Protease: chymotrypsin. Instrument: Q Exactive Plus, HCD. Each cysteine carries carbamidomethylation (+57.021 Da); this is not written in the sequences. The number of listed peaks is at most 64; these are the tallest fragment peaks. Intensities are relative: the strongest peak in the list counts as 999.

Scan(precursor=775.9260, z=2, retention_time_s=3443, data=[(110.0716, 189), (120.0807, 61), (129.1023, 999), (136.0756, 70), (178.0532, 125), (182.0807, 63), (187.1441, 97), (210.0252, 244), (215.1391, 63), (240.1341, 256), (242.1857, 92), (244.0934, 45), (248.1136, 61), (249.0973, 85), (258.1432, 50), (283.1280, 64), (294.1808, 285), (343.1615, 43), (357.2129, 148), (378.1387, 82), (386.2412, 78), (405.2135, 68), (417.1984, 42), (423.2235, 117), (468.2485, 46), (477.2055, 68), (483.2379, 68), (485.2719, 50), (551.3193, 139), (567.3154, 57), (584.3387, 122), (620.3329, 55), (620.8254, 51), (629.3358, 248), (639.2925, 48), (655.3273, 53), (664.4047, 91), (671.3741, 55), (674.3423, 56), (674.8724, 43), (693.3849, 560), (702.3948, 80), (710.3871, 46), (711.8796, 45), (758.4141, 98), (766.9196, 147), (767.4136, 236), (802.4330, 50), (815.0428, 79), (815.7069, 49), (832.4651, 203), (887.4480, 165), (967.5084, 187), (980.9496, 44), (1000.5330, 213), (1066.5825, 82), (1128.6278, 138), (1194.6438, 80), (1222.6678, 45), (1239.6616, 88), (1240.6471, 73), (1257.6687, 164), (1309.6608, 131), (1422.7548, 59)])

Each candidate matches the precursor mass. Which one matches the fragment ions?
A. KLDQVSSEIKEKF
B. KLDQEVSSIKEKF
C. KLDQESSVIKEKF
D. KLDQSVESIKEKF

Final answer: A, KLDQVSSEIKEKF. Looking at matched b and y ions, we get 23 for A, 19 for B, 19 for C and 20 for D.

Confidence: 99%
What each peak is:
| m/z | ion |
|---|---|
| 294.1808 | y2 +KF |
| 423.2235 | y3 +E |
| 551.3193 | y4 +K |
| 664.4047 | y5 +I |
| 967.5084 | y8 +SSE |
| 1066.5825 | y9 +V |
| 1194.6438 | y10 +Q |
| 1309.6608 | y11 +D |
| 655.3273 | y11^2 |
| 1422.7548 | y12 +L |
| 711.8796 | y12^2 |
| 242.1857 | b2 +KL |
| 357.2129 | b3 +D |
| 485.2719 | b4 +Q |
| 584.3387 | b5 +V |
| 671.3741 | b6 +S |
| 758.4141 | b7 +S |
| 887.4480 | b8 +E |
| 1000.5330 | b9 +I |
| 1128.6278 | b10 +K |
| 1257.6687 | b11 +E |
| 629.3358 | b11^2 |
| 693.3849 | b12^2 +K |
| 405.2135 | y3-18 |
| 468.2485 | b4-17 |
| 567.3154 | b5-17 |
| 1239.6616 | b11-18 |
| 1240.6471 | b11-17 |
| 620.3329 | b11-18^2 |
| 620.8254 | b11-17^2 |
| 766.9196 | precursor-18^2 |
| 767.4136 | precursor-17^2 |
| 240.1341 | internal-KE-18 |
| 244.0934 | internal-DQ |
| 258.1432 | internal-KE |
| 343.1615 | internal-DQV |
| 386.2412 | internal-KEK |
| 417.1984 | internal-SSEI |
| 120.0807 | imm(F) |